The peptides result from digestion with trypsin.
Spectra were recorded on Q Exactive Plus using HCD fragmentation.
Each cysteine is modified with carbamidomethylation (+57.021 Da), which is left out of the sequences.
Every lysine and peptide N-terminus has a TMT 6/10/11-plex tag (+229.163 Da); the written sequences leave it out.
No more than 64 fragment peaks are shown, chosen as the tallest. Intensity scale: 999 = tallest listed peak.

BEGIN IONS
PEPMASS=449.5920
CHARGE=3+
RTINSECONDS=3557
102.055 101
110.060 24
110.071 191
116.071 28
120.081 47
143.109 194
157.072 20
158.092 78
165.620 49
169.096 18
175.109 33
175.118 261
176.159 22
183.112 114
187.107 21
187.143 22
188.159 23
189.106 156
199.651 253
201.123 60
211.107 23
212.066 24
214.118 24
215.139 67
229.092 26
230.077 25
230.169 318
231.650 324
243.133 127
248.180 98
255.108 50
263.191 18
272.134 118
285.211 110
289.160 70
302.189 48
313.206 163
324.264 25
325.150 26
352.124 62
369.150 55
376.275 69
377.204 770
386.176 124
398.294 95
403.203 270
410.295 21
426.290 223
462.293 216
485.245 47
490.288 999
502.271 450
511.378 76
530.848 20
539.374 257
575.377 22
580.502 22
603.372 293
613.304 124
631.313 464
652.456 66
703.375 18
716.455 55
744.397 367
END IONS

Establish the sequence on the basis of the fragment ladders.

The precursor has m/z 449.5920 and charge 3+, which gives a neutral mass of 1345.754 Da.

y series read C-terminus first; origin at water plus a proton (19.018):
y1 175.118: +156.100 = R
y2 289.160: +114.042 = N
y3 403.203: +114.043 = N
y4 502.271: +99.068 = V
y5 631.313: +129.042 = E
y6 744.397: +113.084 = L/I
Last y ion to MH+: 602.36 = a stretch that the mass alone does not identify

b series, read from the N-terminus, beginning at a proton (1.007):
b1 377.204: +376.197 = M(+15.99) with the terminal +229.16
b2 490.288: +113.084 = L/I
b3 603.372: +113.084 = L/I
b4 716.455: +113.083 = L/I

The matched peptide reads M[+15.9949]ILLEVNNR and has a calculated mass of 1345.759 Da. The masses do not tell L from I, so that choice is not read from the ladders.

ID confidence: 0.99
Interpreted peaks:
mz,ion
175.12,y1
289.16,y2
403.20,y3
502.27,y4
631.31,y5
744.40,y6
377.20,b1
490.29,b2
603.37,b3
716.46,b4
158.09,y1-NH3
272.13,y2-NH3
386.18,y3-NH3
485.25,y4-NH3
613.30,y5-H2O
426.29,b2-CH4SO
539.37,b3-CH4SO
652.46,b4-CH4SO
462.29,a2
575.38,a3
214.12,VN internal
215.14,LE-CO internal
229.09,NN internal
243.13,LE internal
102.06,imm E
230.17,tag ion